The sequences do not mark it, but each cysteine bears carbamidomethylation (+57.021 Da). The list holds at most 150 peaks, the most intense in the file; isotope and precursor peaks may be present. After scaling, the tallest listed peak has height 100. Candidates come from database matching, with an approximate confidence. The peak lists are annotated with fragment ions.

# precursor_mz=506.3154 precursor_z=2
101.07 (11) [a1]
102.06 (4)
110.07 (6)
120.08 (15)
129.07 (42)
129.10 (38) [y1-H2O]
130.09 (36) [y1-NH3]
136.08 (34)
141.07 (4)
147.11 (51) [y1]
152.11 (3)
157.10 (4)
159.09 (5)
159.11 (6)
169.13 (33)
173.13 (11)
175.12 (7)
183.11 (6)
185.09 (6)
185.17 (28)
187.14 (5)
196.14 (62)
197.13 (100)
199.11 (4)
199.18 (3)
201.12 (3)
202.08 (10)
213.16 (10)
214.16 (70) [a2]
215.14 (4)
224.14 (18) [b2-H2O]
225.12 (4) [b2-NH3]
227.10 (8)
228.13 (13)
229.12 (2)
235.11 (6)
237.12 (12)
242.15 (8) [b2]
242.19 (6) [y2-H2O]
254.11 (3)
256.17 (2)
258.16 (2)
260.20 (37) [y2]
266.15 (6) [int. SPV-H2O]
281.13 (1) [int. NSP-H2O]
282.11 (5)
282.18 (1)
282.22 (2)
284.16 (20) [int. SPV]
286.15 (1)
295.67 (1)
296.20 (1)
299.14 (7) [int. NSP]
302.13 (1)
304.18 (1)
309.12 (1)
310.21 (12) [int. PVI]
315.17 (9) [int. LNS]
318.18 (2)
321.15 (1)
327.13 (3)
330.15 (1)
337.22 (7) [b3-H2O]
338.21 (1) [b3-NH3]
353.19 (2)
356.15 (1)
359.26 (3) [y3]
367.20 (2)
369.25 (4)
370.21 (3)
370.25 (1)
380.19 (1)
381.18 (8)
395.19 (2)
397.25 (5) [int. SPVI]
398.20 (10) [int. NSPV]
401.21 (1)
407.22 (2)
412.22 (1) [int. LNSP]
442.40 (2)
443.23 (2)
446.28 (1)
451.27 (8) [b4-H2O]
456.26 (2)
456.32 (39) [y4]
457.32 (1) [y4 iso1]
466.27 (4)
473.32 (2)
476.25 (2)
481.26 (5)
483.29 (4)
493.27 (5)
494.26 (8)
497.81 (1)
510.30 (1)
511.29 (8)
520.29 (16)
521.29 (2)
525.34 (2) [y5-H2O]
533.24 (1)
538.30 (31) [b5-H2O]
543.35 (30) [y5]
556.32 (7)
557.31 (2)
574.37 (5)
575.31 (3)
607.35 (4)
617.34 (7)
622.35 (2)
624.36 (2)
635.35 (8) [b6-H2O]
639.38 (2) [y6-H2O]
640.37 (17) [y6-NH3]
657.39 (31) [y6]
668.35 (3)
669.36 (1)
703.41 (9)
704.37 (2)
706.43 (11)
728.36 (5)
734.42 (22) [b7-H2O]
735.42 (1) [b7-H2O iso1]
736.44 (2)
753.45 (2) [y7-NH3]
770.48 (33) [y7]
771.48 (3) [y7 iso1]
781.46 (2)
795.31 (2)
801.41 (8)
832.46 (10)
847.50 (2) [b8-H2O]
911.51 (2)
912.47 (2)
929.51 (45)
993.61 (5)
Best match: QILNSPVIK
Posterior probability: 0.99
Alternative assignments: none
PTMs: none | Elemental formula: C46H82N12O13 | Theoretical neutral mass: 1010.6124 Da | Precursor mass error: +3.8 ppm | Intensity explained: 45% | Bonds covered: 7 of 8 | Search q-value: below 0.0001 | From protein: Uncharacterized protein (FUT82_07425, A0A0B7GVD1) | Location: 106-114 | Measured neutral mass: 1010.616 Da | Residues the ladder does not order: Q1-I2

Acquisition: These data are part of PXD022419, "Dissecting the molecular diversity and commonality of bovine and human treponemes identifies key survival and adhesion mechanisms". The proteins had been digested by trypsin. The mass spectrometer was Q Exactive.